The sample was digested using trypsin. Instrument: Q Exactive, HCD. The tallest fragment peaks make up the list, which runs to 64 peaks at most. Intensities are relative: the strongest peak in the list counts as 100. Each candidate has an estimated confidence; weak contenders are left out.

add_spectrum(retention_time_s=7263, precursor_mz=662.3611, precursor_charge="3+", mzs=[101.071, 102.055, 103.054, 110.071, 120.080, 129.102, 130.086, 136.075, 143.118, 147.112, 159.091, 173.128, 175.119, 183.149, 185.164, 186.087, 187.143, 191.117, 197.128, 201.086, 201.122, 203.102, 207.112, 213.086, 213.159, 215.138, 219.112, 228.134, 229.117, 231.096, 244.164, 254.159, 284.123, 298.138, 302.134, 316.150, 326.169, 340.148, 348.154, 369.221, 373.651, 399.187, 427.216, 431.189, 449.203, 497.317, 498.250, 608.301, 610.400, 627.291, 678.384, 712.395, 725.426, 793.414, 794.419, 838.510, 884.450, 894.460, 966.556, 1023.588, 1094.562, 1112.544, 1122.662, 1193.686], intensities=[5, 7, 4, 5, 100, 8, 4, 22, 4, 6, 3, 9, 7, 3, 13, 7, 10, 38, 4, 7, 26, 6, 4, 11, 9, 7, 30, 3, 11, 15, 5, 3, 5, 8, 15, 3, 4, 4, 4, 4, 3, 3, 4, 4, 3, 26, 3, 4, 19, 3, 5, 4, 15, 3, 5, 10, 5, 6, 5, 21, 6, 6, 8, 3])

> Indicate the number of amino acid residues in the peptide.
The peptide has 18 residues.

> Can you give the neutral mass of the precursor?
By the relation M = (m/z − 1.00728) × 3, M is 1984.061 Da.

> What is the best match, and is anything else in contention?
  FAETITEAVGQLDIPRPK (secure)

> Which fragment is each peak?
147.112 y1, 244.164 y2, 497.317 y4, 610.400 y5, 725.426 y6, 838.510 y7, 1023.588 y9, 1122.662 y10, 1193.686 y11, 712.395 y13++, 219.112 b2, 348.154 b3, 449.203 b4, 129.102 y1-H2O, 130.086 y1-NH3, 431.189 b4-H2O, 191.117 a2, 186.087 internal GQ, 187.143 internal TI-CO, 197.128 internal TI-H2O, 201.086 internal AE, 201.122 internal LD-CO, 203.102 internal ET-CO, 213.086 internal ET-H2O, 215.138 internal TI, 228.134 internal AVG, 229.117 internal LD, 231.096 internal ET, 254.159 internal PR, 284.123 internal AET-H2O, 302.134 internal AET, 326.169 internal DIP, 101.071 Q immonium, 102.055 E immonium, 120.080 F immonium

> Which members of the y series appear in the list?
y1, y2, y4, y5, y6, y7, y9, y10, y11 and y13.